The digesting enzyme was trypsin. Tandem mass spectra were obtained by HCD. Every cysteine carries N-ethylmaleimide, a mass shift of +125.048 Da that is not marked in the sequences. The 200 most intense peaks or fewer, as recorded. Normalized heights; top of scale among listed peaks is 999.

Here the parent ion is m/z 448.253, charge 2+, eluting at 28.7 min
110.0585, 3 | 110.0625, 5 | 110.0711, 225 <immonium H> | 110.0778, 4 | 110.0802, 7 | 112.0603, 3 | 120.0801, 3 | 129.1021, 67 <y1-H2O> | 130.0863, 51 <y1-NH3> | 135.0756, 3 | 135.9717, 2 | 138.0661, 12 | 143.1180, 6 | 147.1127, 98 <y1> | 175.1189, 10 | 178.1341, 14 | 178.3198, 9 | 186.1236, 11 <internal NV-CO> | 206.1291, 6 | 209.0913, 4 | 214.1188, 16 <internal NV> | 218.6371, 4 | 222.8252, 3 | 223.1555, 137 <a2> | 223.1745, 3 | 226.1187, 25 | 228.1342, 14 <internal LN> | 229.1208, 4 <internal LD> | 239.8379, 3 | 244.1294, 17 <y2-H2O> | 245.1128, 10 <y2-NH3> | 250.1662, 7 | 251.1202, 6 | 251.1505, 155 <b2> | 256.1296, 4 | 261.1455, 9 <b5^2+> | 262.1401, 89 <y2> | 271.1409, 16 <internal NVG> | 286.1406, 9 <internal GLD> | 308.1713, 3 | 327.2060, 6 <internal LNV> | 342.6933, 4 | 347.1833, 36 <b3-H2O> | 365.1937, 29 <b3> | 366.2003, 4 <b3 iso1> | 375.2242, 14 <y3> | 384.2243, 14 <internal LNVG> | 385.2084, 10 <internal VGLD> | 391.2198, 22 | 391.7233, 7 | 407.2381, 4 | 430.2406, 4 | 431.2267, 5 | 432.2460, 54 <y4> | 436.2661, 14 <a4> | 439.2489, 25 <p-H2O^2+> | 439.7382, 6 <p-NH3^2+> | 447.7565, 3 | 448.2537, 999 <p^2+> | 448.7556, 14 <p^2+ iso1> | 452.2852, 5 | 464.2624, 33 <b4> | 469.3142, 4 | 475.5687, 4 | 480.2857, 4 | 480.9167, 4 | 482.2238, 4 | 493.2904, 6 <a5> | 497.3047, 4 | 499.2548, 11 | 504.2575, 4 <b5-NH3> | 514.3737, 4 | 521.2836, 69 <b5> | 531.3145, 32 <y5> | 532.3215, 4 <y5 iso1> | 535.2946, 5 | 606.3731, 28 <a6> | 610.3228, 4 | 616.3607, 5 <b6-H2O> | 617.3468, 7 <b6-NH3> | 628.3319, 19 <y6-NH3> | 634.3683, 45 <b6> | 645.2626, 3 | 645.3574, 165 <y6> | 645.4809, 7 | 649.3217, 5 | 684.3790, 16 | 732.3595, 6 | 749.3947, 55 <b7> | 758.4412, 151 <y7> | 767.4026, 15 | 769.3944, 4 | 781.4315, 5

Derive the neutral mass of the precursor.
Mass (neutral) 894.491 Da, computed as (m/z − 1.00728) × 2.

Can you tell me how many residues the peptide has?
Residue count: 8.

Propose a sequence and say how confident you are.
HLNVGLDK
Match confidence: 99%

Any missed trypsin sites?
Zero missed sites.

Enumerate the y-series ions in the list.
y1, y2, y3, y4, y5, y6 and y7.

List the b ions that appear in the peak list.
b2, b3, b4, b5, b6 and b7.

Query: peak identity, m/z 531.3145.
At m/z 531.3145: y5, corresponding to the last 5 residues (VGLDK), charge 1+.